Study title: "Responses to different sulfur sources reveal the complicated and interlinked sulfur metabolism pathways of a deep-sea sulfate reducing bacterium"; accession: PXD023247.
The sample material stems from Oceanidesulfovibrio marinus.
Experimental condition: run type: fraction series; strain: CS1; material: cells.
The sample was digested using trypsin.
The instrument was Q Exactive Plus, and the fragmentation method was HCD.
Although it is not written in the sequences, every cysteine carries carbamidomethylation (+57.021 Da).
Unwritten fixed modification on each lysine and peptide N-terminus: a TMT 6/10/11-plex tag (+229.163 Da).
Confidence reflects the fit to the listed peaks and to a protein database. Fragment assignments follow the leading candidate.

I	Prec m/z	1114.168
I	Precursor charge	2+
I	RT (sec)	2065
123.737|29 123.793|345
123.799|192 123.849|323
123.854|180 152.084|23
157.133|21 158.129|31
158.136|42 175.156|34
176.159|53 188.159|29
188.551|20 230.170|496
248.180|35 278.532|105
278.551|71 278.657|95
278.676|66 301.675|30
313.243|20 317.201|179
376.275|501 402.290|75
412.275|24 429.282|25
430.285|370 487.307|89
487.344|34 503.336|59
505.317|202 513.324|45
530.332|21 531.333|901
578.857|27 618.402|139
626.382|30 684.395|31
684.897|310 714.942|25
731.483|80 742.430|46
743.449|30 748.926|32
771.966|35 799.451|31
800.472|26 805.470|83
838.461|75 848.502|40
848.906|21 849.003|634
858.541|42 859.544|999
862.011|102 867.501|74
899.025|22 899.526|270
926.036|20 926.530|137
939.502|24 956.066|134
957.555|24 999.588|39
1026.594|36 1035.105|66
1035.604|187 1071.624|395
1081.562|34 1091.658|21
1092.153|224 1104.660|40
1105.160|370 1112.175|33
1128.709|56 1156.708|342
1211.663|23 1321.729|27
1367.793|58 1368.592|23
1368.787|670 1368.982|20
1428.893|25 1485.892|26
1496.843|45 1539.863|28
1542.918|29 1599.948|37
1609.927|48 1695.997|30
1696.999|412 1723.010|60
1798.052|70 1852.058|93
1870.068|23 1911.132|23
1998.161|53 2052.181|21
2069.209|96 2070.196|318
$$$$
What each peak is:
  230.17 tag ion
  317.20 b1
  376.28 y1
  402.29 a2
  412.28 b2-H2O
  430.29 b2
  487.31 y2-H2O
  503.34 a3
  505.32 y2
  513.32 b3-H2O
  531.33 b3
  578.86 b8^2
  618.40 y3
  626.38 int. PGGGK
  684.90 b10^2
  714.94 y9^2
  731.48 y4
  742.43 b6
  743.45 y10^2
  748.93 b12^2
  771.97 y11^2
  799.45 b7
  800.47 y12^2
  805.47 b13^2
  849.00 y13^2
  859.54 y6
  862.01 b14^2
  899.53 y14^2
  926.53 b15^2
  956.07 y15^2
  1071.62 y8
  1105.16 precursor-H2O^2
  1128.71 a8
  1156.71 b8
  1368.79 b10
  1485.89 y10
  1496.84 b12
  1542.92 y11
  1599.95 y12
  1609.93 b13
  1697.00 y13
  1723.01 b14
  1798.05 y14
  1852.06 b15
  1911.13 y15
Candidates, best first:
1. SITPGGGKPDGALLEK (confidence 99%)
Modified residues: only the fixed ones | Monoisotopic mass: 2226.3192 Da | Intensity explained: 71% | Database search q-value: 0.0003 | Neutral mass: 2226.321 Da | Termini: one end was not made by the enzyme | Residues whose order the peaks leave open: P9-D10, G11-A12